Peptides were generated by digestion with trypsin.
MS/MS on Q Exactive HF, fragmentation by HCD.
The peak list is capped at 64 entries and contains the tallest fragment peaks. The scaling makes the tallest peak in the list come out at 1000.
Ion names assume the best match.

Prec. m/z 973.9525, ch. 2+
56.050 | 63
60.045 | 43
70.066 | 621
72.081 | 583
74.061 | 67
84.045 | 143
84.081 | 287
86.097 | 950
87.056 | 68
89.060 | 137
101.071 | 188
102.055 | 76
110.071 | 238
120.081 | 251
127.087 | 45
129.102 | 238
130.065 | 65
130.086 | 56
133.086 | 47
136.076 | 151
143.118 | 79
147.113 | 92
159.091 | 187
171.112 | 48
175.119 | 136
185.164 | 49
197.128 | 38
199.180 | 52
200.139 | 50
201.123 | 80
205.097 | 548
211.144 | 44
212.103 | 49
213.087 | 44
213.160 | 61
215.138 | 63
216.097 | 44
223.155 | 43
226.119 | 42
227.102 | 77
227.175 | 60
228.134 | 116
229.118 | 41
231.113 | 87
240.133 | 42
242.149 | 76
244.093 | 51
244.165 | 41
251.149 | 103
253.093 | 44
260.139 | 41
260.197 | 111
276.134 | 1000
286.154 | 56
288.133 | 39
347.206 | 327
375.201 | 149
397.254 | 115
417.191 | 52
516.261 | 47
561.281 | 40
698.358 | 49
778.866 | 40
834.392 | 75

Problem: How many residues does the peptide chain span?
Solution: 17 residues in total.

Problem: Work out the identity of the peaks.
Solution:
immonium V 72.081
immonium T 74.061
immonium E-H2O 84.045
immonium K-NH3 84.081
immonium L/I 86.097
immonium N 87.056
immonium E 102.055
immonium H 110.071
immonium F 120.081
y1-H2O 129.102
y1-NH3 130.086
AV-CO internal 143.118
y1 147.113
immonium W 159.091
AV internal 171.112
b2 205.097
NT internal 216.097
HL-CO internal 223.155
GAV internal 228.134
HL internal 251.149
DH internal 253.093
WT-CO internal 260.139
y2 260.197
b3 276.134
VW internal 286.154
WT internal 288.133
a4 347.206
b4 375.201
y3 397.254
b5 561.281
y5 698.358

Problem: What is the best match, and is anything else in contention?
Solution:
  FGAVWTGDNTAEWDHLK | confident

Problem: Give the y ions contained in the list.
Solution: y1, y2, y3 and y5.

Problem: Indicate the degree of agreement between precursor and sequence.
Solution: By calculation the m/z is 973.9552, which means an error of -2.8 ppm.

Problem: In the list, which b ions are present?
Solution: b2, b3, b4 and b5.